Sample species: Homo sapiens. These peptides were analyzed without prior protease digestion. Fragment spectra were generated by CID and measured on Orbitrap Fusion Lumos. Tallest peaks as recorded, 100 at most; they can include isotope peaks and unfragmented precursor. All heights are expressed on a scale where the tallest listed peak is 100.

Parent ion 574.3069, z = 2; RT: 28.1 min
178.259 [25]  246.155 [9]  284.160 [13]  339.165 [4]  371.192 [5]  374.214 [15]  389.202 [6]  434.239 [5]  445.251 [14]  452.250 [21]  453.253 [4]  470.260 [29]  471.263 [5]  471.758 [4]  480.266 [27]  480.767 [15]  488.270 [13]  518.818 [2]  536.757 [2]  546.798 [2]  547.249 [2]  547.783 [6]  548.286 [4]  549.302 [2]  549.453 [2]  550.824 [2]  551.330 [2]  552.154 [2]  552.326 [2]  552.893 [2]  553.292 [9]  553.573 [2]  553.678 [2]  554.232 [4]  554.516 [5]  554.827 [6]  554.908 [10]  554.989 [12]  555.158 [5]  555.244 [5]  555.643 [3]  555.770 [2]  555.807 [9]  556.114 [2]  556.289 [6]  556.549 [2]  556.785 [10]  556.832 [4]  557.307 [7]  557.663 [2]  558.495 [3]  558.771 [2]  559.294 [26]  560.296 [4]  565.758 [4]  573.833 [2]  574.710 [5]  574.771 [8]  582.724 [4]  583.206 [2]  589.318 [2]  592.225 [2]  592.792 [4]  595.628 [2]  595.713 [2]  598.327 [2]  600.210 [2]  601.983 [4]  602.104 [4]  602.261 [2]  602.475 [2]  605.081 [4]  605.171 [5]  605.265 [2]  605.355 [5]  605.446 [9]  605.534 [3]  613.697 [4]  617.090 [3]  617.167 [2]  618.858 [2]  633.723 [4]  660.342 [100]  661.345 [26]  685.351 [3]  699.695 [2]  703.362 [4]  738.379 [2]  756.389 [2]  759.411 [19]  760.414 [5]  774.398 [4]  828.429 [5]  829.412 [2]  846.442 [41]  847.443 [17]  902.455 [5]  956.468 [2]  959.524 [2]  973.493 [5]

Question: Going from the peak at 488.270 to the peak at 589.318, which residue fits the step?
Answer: Difference 101.048, in line with threonine (T) (residue mass 101.048).

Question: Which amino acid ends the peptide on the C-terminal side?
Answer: Arginine (R)

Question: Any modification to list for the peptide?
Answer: No modification to report.

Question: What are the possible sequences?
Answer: STISVTNAQAR
Probability correct: 99%
Competing matches: none

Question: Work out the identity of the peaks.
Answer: 246.155 (y2), 284.160 (b3-H2O), 371.192 (b4-H2O), 374.214 (y3), 389.202 (b4), 445.251 (y4), 470.260 (b5-H2O), 471.263 (b5-H2O M+1), 471.758 (y9-NH3(2+)), 480.266 (y9(2+)), 480.767 (y9(2+) M+1), 488.270 (b5), 559.294 (y5), 560.296 (y5 M+1), 589.318 (b6), 660.342 (y6), 661.345 (y6 M+1), 685.351 (b7-H2O), 703.362 (b7), 756.389 (b8-H2O), 759.411 (y7), 760.414 (y7 M+1), 774.398 (b8), 828.429 (y8-H2O), 829.412 (y8-NH3), 846.442 (y8), 847.443 (y8 M+1), 902.455 (b9), 956.468 (b10-NH3), 959.524 (y9), 973.493 (b10)

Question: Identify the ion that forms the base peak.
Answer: m/z 660.342 is labelled y6, which refers to the last 6 residues (TNAQAR), charge 1+.

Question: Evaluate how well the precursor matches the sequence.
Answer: The m/z calculates to 574.3069, so the error is 0.0 ppm.